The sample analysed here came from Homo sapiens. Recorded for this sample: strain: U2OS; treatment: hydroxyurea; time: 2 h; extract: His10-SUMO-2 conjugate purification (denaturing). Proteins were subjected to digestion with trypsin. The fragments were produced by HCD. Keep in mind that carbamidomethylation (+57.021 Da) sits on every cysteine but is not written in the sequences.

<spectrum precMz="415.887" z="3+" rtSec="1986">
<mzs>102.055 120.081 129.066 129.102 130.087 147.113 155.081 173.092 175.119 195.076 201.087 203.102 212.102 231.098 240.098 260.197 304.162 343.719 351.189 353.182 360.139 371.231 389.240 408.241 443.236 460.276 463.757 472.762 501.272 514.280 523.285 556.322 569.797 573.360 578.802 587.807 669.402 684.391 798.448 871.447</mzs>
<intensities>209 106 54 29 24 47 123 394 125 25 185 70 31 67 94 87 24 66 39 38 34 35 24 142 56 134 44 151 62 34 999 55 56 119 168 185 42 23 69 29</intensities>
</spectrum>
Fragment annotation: y1 at 175.119; y2 at 304.162; y5^2+ at 343.719; y6^2+ at 408.241; y7^2+ at 472.762; y8^2+ at 523.285; y9^2+ at 587.807; b2 at 201.087; y3-NH3 at 443.236; y4-NH3 at 556.322; y5-NH3 at 669.402; y6-NH3 at 798.448; y7-H2O^2+ at 463.757; y8-H2O^2+ at 514.280; y9-H2O^2+ at 578.802; a2 at 173.092; int(ET-CO) at 203.102; int(ET) at 231.098; int(ETE) at 360.139; Imm-E at 102.055
Hits:
* AETEELIRER, 0.99
Modifications: none
Matched intensity: 73%
Measured neutral mass: 1244.639 Da
Order not fixed by the main ion series: L6-R8